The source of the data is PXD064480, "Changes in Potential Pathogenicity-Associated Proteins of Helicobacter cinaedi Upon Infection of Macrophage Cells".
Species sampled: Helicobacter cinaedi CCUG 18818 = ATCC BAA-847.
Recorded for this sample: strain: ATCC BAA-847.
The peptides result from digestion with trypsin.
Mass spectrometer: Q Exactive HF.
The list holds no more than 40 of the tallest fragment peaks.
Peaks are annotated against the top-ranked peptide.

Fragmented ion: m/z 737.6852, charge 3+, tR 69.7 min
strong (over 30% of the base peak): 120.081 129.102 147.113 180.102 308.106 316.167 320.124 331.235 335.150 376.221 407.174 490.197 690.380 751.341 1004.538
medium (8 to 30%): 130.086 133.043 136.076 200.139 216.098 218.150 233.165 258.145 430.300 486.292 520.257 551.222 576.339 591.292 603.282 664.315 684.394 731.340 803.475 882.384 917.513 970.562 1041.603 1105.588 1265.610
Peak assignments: 147.113 -> y1 | 376.221 -> y3 | 576.339 -> y5 | 690.380 -> y6 | 917.513 -> y8 | 1004.538 -> y9 | 1105.588 -> y10 | 1265.610 -> y11 | 490.197 -> b4 | 603.282 -> b5 | 731.340 -> b6 | 129.102 -> y1-H2O | 130.086 -> y1-NH3 | 258.145 -> y2-NH3 | 180.102 -> y3-NH3++ | 133.043 -> Imm-C(cam)
Possible identities:
1. LM[Oxidation]DNLQSQC[Carbamidomethyl]TSNINSITQK 0.99
Modified residues: oxidation on M2 and carbamidomethylation on C9
Chemical formula: C88H151N27O35S2
Precursor error: +1.4 ppm
Matched intensity: 40%
Cleavages seen: 11 of 18
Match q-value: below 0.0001
Protein match: Aminotransferase (aspC, A0AAI8QGV5)
Neutral mass: 2210.034 Da